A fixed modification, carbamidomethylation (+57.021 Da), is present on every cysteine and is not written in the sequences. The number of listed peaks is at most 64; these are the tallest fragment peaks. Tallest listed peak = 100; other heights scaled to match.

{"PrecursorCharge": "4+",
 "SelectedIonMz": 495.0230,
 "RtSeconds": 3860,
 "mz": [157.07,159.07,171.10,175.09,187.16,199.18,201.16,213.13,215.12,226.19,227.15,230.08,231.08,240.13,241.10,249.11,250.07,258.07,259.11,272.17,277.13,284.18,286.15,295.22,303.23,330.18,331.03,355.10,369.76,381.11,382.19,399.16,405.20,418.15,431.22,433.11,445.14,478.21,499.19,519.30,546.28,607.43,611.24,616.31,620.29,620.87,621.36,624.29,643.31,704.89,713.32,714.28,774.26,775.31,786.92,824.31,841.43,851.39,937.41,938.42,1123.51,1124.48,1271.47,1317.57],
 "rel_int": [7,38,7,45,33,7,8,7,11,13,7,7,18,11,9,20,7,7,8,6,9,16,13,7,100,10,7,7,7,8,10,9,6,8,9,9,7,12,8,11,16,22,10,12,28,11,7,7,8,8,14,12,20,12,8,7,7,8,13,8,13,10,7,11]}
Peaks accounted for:
303.23 y2
175.09 y1
159.07 immonium W
620.29 y10²⁺
713.32 y11²⁺
286.15 y2-NH3
616.31 y5
519.30 y4
277.13 b4²⁺
259.11 b2-NH3
786.92 y12²⁺
499.19 y8²⁺
418.15 y3
369.76 b5²⁺
841.43 y7
157.07 y1-H2O
258.07 b2-H2O
405.20 b3
Rank 1: FKEFWIERPKPTDKR
Est. probability: 0.99
Modified residues: none; Theoretical neutral mass: 1976.0632 Da; Bonds covered: 10 of 14; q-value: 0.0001; Species: Escherichia coli; Neutral mass: 1976.063 Da; Residues whose order the peaks leave open: F1-E3, I6-E7, P9-K10

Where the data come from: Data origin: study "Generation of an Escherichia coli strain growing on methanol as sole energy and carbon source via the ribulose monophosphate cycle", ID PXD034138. The sample material stems from Escherichia coli. Sample conditions: material: cells. Digested with trypsin. The data come from Orbitrap Fusion Lumos. MS2 resolution: low (0.5 m/z tolerance).